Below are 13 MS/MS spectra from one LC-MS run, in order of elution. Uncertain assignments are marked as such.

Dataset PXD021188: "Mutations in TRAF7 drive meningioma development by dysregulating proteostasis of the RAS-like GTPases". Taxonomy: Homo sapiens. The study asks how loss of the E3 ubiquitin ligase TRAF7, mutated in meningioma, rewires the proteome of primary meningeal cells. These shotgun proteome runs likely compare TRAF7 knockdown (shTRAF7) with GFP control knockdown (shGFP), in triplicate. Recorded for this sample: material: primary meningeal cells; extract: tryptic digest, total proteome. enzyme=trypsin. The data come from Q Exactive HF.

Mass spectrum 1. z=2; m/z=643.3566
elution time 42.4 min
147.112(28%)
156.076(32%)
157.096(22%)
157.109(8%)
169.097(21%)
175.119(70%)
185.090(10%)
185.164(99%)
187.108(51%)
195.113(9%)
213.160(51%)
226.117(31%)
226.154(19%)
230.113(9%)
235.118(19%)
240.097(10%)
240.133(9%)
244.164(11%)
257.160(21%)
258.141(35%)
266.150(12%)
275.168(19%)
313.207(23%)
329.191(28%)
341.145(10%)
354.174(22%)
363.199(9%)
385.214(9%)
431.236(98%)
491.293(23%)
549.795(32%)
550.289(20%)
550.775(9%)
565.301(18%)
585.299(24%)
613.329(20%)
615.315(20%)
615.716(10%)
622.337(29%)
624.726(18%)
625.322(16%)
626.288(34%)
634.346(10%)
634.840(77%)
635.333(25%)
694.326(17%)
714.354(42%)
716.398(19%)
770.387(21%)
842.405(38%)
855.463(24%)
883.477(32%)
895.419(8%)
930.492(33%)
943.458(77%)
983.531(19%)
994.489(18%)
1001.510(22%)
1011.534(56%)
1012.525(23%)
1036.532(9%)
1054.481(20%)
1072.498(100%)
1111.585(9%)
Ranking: no reliable match

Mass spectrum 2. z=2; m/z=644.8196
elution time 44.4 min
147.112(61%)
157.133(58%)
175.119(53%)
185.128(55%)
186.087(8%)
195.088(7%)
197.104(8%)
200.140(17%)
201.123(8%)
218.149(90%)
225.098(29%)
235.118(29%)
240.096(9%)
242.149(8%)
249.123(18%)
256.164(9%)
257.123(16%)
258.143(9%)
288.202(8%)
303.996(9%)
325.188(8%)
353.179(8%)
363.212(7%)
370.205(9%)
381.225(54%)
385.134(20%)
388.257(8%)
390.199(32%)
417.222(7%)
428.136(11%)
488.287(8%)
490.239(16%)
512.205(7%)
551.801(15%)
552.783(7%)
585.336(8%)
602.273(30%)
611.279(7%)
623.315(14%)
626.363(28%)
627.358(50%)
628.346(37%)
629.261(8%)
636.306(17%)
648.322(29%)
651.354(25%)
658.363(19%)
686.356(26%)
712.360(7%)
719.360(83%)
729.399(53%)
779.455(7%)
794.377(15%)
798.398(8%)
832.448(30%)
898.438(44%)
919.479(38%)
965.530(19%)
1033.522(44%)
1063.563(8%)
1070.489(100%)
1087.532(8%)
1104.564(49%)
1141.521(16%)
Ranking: unidentified

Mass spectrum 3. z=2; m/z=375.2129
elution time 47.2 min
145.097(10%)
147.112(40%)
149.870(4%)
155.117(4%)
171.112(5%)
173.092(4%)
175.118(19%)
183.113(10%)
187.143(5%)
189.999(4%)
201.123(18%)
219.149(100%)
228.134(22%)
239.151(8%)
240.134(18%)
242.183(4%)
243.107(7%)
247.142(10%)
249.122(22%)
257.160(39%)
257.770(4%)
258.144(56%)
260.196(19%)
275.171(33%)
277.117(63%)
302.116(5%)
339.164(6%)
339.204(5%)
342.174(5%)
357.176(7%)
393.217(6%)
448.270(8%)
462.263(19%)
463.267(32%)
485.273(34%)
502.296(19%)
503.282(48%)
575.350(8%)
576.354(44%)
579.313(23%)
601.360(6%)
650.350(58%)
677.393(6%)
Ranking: no peptide assigned

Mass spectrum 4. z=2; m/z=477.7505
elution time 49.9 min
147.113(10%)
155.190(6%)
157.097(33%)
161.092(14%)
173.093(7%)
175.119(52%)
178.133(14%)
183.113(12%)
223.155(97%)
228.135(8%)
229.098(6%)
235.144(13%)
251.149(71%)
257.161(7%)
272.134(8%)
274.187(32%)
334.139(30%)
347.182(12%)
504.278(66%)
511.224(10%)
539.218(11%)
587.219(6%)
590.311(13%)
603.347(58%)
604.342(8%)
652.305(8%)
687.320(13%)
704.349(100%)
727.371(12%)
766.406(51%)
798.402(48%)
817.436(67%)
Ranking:
  HLNLGMNR, 85%
  none of these, 15%
Peaks accounted for: 175.119 = y(1), 223.155 = a(2), 228.135 = internal LN, 251.149 = b(2), 272.134 = y(2)-NH3, 347.182 = b(3)-H2O, 590.311 = y(5), 687.320 = y(6)-NH3, 704.349 = y(6), 817.436 = y(7)

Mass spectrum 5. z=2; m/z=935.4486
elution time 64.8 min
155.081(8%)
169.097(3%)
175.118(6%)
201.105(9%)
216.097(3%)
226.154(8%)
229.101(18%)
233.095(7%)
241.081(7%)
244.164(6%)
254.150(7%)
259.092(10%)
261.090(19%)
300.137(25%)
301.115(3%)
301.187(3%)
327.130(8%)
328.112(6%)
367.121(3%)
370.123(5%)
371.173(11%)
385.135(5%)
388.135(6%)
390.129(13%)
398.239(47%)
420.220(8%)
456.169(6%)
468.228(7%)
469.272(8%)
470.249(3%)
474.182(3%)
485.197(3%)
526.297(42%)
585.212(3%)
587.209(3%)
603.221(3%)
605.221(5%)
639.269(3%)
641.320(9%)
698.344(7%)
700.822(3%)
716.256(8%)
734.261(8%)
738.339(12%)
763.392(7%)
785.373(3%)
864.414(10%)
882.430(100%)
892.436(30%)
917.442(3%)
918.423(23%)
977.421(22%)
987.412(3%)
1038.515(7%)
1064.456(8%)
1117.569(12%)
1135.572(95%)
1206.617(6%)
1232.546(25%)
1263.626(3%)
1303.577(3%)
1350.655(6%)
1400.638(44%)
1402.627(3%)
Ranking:
  AVPMAPAPASPGSSNDSSAR, 80%
  none of these, 20%
Peaks accounted for: 175.118 = y(1), 420.220 = y(4), 470.249 = b(5), 700.822 = y(15)²⁺, 977.421 = y(10), 1064.456 = y(11), 1232.546 = y(13), 1303.577 = y(14), 1400.638 = y(15)

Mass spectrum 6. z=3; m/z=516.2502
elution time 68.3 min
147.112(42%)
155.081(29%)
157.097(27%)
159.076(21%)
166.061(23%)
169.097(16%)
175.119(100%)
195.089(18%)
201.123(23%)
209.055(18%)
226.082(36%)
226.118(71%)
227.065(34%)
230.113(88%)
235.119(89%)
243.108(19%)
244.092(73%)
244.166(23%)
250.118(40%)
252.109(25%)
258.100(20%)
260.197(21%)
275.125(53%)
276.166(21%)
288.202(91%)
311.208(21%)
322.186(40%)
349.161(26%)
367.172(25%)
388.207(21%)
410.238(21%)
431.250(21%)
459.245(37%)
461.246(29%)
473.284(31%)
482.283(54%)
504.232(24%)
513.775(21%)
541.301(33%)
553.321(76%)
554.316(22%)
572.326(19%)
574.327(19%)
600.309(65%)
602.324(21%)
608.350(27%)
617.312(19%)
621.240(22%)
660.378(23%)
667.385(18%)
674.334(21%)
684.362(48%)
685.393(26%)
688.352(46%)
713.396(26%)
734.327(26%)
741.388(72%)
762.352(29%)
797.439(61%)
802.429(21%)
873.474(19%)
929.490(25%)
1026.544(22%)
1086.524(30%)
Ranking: no confident match
Some peaks fit a peptide that may have been co-isolated: RADTVGLAC(+57.02)EAINR [z=3] - 175.119 = y(1), 473.284 = y(4), 600.309 = b(6), 602.324 = y(5), 713.396 = b(7), 762.352 = y(6)

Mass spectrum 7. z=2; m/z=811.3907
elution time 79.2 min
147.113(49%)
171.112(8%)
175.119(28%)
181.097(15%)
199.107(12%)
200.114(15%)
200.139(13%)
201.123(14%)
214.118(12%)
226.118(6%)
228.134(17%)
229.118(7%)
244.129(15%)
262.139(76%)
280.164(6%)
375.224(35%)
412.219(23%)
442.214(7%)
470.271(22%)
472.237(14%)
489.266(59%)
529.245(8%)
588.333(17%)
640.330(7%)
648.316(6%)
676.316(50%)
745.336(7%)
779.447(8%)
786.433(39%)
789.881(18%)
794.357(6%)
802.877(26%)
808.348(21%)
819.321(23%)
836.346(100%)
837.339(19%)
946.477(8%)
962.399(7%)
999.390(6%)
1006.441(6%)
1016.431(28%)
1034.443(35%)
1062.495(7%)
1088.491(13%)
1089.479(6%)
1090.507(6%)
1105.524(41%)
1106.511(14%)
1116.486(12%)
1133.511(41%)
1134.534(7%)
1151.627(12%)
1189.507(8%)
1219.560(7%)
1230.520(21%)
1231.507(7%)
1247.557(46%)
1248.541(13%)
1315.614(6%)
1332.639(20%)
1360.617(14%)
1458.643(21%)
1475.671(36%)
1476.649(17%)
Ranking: unidentified

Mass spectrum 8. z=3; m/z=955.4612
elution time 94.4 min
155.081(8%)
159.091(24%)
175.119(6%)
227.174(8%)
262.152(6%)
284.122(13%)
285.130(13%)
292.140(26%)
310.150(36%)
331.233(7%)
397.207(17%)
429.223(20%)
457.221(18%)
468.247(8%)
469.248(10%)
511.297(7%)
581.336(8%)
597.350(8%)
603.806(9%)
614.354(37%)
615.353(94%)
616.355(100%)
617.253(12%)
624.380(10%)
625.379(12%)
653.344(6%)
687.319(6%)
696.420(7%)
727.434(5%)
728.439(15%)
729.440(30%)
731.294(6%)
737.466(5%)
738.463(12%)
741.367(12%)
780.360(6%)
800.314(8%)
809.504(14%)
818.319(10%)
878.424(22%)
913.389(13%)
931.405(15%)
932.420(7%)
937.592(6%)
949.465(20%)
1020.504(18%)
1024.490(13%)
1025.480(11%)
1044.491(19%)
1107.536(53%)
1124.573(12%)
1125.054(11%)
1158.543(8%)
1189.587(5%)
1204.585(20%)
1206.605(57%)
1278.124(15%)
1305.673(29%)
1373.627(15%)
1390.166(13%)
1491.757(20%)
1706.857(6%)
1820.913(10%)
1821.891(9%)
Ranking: no confident match

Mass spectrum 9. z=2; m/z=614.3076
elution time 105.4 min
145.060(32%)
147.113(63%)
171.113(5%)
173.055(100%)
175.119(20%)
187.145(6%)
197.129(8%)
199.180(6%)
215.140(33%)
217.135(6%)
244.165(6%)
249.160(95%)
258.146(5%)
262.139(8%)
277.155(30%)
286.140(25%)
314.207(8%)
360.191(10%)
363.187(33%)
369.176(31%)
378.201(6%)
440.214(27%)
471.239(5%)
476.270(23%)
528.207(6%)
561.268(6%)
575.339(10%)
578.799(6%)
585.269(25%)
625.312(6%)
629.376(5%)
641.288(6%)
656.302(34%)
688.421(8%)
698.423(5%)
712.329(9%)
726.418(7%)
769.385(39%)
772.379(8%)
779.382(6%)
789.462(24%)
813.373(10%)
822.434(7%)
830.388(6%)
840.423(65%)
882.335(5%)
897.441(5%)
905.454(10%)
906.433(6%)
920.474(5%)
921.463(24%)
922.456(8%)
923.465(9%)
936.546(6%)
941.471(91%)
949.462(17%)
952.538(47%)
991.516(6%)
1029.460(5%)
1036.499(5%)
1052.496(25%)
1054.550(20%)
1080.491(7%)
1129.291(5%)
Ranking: no peptide assigned

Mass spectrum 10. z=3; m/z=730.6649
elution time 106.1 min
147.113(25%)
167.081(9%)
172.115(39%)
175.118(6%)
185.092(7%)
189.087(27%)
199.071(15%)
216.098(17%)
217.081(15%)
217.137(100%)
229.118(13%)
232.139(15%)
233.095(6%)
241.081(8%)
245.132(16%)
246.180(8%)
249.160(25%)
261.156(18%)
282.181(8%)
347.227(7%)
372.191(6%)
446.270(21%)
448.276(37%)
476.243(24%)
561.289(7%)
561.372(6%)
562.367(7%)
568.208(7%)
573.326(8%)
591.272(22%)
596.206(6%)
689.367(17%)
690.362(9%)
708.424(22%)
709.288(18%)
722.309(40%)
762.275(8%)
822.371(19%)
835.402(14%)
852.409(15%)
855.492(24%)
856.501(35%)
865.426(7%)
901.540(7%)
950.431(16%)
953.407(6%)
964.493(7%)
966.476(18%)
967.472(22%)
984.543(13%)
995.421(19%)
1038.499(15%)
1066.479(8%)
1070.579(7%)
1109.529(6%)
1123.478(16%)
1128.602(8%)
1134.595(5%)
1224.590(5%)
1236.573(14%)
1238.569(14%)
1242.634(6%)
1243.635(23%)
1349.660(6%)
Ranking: unassigned

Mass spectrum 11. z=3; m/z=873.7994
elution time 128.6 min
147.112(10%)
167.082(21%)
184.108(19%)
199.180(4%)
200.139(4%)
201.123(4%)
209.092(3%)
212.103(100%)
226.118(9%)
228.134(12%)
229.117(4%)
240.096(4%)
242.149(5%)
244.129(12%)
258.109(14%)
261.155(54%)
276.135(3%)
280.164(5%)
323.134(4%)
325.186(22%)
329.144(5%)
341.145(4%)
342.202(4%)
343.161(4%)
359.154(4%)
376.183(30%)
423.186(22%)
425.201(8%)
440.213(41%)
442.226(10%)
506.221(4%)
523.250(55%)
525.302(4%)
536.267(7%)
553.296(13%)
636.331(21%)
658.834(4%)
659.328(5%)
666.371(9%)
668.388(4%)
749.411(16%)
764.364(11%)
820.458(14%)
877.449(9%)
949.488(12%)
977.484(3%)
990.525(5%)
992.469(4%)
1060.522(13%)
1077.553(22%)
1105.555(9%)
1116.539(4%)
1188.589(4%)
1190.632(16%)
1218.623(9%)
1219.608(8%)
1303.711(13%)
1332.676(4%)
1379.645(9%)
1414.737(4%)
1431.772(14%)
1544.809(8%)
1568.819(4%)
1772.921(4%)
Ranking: unidentified

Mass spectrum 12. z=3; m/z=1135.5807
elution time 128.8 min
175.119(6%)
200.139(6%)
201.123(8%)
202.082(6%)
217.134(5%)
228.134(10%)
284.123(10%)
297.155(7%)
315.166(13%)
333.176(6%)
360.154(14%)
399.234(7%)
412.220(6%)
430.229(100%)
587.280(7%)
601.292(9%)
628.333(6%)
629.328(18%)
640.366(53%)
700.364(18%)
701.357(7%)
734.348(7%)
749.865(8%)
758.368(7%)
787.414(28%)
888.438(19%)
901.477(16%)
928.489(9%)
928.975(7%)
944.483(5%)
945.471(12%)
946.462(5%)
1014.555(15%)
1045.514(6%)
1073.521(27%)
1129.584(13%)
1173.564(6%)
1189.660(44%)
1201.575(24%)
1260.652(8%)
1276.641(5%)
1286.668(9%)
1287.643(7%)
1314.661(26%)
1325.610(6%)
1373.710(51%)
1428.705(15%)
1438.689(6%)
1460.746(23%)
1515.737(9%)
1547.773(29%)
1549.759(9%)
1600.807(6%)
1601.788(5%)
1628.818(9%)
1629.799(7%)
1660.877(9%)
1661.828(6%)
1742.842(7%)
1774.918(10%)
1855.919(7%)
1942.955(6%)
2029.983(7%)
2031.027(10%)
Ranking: unassigned

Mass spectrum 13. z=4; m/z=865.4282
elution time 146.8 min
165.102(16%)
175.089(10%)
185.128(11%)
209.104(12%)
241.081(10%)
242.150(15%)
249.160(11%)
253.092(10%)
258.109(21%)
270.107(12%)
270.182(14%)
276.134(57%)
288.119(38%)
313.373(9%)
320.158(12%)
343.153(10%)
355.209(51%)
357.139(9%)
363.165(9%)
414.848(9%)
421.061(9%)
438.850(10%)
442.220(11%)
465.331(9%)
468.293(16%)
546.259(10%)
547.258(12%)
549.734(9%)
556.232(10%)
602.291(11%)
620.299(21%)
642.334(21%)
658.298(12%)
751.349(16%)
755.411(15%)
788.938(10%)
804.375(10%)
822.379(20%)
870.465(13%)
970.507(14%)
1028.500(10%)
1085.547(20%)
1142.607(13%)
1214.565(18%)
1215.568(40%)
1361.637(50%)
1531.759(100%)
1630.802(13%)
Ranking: no peptide assigned